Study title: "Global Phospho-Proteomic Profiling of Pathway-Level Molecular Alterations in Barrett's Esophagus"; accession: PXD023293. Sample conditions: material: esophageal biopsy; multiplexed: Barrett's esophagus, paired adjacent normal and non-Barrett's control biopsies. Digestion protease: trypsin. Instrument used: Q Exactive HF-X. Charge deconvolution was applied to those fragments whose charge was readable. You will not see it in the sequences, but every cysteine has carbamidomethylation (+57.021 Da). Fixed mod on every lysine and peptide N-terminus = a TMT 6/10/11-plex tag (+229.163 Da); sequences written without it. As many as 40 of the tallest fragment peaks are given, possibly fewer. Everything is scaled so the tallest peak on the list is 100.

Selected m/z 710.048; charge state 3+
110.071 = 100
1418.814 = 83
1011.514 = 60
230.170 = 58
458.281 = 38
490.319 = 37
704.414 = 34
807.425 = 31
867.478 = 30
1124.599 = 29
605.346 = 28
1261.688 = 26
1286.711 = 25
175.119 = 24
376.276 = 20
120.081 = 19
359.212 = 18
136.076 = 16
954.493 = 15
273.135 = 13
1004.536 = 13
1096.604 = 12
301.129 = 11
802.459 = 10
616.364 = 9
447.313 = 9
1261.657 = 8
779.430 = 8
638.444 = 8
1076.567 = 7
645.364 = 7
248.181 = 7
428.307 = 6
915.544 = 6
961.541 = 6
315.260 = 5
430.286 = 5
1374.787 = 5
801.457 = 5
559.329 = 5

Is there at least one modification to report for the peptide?
No modifications to list.

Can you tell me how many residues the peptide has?
Number of residues: 13.

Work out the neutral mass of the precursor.
Subtract 1.00728 from the m/z and multiply the result by 3: 2127.122 Da.

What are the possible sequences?
EVWYFGLHYVDNK (99%)

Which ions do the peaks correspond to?
- imm H, 110.071
- b6, 1011.514
- whole tag, 230.170
- b2, 458.281
- y2, 490.319
- y4, 704.414
- b4, 807.425
- y5, 867.478
- b7, 1124.599
- y3, 605.346
- y1, 376.276
- imm F, 120.081
- b1, 359.212
- imm Y, 136.076
- b5, 954.493
- int. HY-CO, 273.135
- y6, 1004.536
- a7, 1096.604
- int. HY, 301.129
- a3, 616.364
- b8, 1261.657
- a4, 779.430
- a2, 430.286

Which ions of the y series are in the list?
y1, y2, y3, y4, y5 and y6.

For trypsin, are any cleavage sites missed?
No, none.